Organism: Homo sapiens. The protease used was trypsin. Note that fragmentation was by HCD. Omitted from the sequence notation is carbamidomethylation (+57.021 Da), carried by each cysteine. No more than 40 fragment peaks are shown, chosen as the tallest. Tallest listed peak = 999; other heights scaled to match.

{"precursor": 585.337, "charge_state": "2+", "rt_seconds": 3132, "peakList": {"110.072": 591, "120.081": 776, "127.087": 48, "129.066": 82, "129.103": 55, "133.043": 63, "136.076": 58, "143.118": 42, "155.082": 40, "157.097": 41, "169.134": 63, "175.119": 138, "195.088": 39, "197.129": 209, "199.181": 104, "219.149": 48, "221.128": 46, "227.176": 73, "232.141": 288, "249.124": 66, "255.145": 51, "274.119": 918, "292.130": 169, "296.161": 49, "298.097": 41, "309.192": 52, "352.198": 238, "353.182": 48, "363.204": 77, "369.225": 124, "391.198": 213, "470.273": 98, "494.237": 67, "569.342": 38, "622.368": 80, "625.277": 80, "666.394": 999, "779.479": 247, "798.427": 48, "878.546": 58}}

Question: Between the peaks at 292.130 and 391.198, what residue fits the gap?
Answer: A residue mass of 99.068, that of valine (V), matches the observed gap of 99.068.

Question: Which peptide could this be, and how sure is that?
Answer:
  [+43.0058]-TFVLPVTPPR	0.99

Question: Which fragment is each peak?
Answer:
120.08: Imm-F
169.13: int. PV-CO
175.12: y1
197.13: int. PV
255.15: y2-NH3
274.12: b2-H2O
292.13: b2
296.16: int. TPP
352.20: y3-NH3
363.20: a3
369.23: y3
391.20: b3
470.27: y4
569.34: y5
666.39: y6
779.48: y7
878.55: y8

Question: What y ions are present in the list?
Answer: y1, y3, y4, y5, y6, y7 and y8.